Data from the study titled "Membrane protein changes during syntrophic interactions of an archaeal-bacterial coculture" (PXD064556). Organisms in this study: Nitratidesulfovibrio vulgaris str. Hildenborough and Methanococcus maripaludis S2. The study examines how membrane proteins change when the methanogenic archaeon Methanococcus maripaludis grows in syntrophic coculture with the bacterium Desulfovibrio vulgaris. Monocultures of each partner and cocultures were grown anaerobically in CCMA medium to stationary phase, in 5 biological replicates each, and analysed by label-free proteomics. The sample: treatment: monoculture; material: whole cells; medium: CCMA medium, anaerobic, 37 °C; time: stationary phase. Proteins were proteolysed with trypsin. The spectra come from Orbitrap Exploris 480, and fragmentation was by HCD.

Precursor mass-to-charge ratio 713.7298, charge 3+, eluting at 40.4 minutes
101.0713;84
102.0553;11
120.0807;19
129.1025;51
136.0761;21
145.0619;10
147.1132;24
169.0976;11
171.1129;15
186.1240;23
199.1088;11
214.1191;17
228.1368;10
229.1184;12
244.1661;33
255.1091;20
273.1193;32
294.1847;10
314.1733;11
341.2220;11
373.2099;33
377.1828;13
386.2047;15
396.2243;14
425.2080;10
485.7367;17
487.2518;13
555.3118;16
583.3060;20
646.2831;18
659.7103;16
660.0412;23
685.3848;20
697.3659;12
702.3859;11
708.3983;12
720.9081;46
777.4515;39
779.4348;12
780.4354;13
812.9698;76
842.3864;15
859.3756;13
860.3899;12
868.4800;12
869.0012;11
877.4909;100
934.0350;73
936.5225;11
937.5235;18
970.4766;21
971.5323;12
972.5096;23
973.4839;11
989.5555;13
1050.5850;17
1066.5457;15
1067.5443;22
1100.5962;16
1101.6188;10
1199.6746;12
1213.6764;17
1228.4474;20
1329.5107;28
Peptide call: GSQLEAIAGLVKDLEKNPEK
Confidence: 0.99
Could also be: none
PTMs: none | Chemical formula: C93H159N25O32 | Theoretical neutral mass: 2138.1583 Da | Intensity explained: 55% | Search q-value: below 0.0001 | From protein: UvrABC system protein B (uvrB, Q6LZA2) | Residues: 16-35 | Taxon: Methanococcus maripaludis | Order not shown by the fragments: G1-S2, G9-L10, D13-K16, P18-E19
Identified fragments: 877.4909 y16 2+, 101.0713 Imm-Q, 812.9698 y15 2+, 934.0350 y17 2+, 129.1025 y1-H2O, 720.9081 y13 2+, 777.4515 y14 2+, 373.2099 y3, 273.1193 b3, 147.1132 y1, 972.5096 y8, 255.1091 b3-H2O, 685.3848 y12 2+, 1100.5962 y9, 386.2047 b4, 171.1129 internal-GL, 989.5555 y18-NH3 2+, 487.2518 y4, 868.4800 y16-H2O 2+, 1199.6746 y10, 102.0553 Imm-E, 314.1733 internal-LEA, 341.2220 internal-AGLV, 145.0619 b2
Likely co-fragmented peptide: LDTDDDLAIVGTEAYEGVIK, 3+, precursor 713.03. Ions: 229.1184 b2, 708.3983 y6, 779.4348 y7, 859.3756 b8, 1066.5457 y10